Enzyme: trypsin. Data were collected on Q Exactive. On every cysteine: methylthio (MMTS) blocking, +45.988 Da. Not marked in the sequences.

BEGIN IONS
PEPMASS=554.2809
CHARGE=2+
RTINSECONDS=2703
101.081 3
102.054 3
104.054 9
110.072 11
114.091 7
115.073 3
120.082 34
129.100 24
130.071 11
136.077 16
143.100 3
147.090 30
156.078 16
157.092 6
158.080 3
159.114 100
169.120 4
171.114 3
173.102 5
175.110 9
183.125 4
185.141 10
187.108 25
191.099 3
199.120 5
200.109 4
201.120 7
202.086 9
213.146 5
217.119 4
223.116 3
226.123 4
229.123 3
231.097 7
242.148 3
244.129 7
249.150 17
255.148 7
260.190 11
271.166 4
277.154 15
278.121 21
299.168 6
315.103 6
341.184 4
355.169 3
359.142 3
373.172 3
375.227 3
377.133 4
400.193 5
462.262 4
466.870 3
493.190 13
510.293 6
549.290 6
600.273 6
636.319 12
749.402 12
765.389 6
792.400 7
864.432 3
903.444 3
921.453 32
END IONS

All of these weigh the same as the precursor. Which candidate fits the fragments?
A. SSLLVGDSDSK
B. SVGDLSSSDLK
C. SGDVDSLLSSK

It's B: SVGDLSSSDLK. Compare the matched b and y ions: 0 for A, 9 for B and 1 for C.

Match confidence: 99%
Fragment ions: 375.23 y3 | 462.26 y4 | 549.29 y5 | 636.32 y6 | 749.40 y7 | 864.43 y8 | 921.45 y9 | 187.11 b2 | 244.13 b3 | 903.44 y9-H2O | 159.11 a2 | 373.17 int. GDLS | 377.13 int. SSSD